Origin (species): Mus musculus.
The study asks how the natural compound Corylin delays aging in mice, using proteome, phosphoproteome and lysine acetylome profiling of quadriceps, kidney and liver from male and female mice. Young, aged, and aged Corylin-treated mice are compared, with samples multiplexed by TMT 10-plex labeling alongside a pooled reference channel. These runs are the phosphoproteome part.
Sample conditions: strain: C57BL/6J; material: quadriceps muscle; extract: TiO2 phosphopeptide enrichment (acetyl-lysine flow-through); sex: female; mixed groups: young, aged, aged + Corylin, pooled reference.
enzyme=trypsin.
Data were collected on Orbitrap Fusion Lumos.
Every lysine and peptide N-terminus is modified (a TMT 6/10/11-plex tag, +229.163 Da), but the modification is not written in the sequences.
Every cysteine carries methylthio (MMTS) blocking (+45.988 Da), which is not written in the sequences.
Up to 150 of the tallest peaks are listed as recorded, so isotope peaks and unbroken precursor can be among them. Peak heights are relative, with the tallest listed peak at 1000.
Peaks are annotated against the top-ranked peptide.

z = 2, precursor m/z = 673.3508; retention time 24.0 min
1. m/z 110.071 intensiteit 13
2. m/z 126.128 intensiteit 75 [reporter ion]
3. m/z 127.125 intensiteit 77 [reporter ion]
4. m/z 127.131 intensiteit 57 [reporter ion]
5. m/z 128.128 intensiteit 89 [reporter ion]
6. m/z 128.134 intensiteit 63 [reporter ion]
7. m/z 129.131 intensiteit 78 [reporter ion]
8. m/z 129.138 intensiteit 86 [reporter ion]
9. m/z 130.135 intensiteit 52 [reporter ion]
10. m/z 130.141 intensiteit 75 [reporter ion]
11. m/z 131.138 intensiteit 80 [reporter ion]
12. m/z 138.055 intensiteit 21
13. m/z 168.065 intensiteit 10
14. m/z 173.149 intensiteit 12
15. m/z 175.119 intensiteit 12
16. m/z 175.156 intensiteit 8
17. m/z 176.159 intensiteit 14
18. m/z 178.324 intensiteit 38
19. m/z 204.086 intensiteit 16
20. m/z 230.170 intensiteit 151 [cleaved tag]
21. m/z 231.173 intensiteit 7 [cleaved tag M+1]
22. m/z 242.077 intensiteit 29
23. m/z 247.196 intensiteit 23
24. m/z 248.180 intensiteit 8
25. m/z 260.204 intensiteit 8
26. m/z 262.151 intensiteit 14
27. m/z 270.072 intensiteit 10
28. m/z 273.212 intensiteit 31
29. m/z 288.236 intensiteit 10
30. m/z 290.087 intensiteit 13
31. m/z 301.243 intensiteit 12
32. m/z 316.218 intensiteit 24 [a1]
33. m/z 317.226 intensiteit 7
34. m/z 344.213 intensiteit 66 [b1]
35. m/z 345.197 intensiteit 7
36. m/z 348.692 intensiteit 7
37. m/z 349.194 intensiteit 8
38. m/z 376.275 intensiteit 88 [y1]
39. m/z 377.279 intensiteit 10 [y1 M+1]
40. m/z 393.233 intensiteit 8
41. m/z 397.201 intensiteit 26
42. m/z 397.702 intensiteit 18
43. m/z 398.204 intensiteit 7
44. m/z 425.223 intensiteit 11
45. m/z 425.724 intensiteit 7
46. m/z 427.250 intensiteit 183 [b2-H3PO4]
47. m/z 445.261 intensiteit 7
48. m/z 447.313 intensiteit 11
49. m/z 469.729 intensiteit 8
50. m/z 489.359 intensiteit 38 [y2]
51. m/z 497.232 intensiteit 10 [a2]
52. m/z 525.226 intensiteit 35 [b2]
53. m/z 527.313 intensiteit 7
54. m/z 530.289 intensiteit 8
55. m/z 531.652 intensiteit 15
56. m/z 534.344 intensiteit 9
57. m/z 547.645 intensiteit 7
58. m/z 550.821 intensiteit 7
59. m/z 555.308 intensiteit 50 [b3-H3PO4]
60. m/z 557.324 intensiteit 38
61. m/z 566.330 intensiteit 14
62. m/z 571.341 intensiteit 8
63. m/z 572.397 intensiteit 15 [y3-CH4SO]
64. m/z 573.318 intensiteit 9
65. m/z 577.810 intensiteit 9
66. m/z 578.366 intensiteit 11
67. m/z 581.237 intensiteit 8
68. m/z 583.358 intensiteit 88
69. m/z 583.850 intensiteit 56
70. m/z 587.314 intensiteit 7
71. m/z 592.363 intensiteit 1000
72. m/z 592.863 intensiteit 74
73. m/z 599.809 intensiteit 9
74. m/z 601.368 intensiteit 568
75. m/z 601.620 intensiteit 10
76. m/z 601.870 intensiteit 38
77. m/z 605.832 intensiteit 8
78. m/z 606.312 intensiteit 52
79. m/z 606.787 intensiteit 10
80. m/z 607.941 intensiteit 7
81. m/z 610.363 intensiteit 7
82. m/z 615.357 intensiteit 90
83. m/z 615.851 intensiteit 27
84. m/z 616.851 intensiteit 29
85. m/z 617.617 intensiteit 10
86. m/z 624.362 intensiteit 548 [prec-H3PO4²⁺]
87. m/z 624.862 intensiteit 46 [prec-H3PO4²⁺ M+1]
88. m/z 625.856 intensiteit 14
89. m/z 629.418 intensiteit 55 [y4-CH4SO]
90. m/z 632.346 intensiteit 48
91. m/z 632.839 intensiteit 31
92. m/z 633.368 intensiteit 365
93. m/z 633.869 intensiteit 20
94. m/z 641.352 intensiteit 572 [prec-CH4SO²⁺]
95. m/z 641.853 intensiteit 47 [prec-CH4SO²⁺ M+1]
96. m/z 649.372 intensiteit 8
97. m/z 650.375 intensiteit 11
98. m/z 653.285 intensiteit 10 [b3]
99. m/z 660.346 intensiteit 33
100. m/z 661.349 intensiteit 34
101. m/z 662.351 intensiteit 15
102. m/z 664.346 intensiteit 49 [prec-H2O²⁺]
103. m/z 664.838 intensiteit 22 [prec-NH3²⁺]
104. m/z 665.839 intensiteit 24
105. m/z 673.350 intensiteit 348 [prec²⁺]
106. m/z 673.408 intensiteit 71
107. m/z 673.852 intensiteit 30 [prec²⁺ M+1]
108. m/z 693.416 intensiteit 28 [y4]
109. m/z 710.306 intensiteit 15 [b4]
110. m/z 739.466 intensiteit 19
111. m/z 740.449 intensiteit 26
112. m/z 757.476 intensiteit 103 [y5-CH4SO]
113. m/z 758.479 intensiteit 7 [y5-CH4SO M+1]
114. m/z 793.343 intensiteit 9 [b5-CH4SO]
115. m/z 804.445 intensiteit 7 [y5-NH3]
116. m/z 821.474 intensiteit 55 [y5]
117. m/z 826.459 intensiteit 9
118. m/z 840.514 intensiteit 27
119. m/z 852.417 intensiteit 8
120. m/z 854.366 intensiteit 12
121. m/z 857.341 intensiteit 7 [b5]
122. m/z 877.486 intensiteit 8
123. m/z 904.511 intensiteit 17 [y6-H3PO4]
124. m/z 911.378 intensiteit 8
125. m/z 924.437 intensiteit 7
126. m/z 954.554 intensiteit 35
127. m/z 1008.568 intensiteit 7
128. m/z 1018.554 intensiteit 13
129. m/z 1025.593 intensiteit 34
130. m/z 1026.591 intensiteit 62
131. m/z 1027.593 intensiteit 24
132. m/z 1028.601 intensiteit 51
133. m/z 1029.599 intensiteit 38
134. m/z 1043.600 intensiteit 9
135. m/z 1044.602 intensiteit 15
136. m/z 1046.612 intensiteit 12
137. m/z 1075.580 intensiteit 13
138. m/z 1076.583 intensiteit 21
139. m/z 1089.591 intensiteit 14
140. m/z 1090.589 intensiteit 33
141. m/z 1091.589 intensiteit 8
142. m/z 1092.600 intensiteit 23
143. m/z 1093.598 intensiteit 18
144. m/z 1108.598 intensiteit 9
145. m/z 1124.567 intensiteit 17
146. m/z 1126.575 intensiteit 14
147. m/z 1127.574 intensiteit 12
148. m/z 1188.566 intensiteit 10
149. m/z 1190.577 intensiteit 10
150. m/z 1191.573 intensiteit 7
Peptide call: NT(+79.97)QGM(+15.99)LK
Posterior probability: 0.99
Competing matches: n/a
Modified residues: phosphorylation on T2 and oxidation on M5
Elemental formula: C48[13C]8H99N12[15N]2O19PS
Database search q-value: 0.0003
Source protein: Myosin-4 (Myh4, Q5SX39)
Residues: 1649-1655
Neutral mass: 1344.687 Da